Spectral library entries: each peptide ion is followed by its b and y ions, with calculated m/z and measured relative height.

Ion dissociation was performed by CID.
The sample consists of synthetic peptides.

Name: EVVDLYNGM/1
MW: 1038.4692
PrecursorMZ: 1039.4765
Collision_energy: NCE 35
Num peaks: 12
321.12 30 y3
328.19 50 b3
443.21 140 b4
484.19 180 y4
556.30 440 b5
597.27 170 y5
712.30 280 y6
719.36 999 b6
811.37 300 y7
833.40 589 b7
890.43 579 b8
910.43 20 y8

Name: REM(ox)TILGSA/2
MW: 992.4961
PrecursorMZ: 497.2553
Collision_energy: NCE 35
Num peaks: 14
177.09 40 y2
234.11 140 y3
347.19 210 y4
380.70 40 b6++
409.22 70 b7++
433.19 20 b3
452.73 999 b8++
460.28 10 y5
534.23 10 b4
561.32 10 y6
647.32 400 b5
760.40 460 b6
817.42 150 b7
904.46 20 b8

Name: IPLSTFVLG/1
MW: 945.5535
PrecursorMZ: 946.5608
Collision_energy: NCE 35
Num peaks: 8
435.26 30 y4
512.31 70 b5
623.34 60 y6
659.38 200 b6
736.42 10 y7
758.44 999 b7
833.48 60 y8
871.53 919 b8

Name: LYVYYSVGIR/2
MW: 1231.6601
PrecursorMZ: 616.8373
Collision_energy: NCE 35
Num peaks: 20
175.12 20 y1
277.15 450 b2
288.20 90 y2
345.22 160 y3
376.22 280 b3
429.23 20 y7++
444.29 110 y4
478.76 90 y8++
531.32 280 y5
539.29 150 b4
560.30 130 y9++
694.39 410 y6
702.35 160 b5
789.38 70 b6
857.45 819 y7
888.45 60 b7
945.47 70 b8
956.52 999 y8
1058.56 70 b9
1119.58 20 y9

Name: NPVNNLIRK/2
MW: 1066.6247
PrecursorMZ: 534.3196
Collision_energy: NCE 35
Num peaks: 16
212.10 69 b2
303.21 125 y2
311.17 194 b3
379.24 55 y6++
416.30 153 y3
425.21 42 b4
428.77 222 y7++
461.27 208 b8++
477.30 999 y8++
529.38 55 y4
643.42 153 y5
652.34 139 b6
757.47 611 y6
765.43 28 b7
856.54 153 y7
921.53 111 b8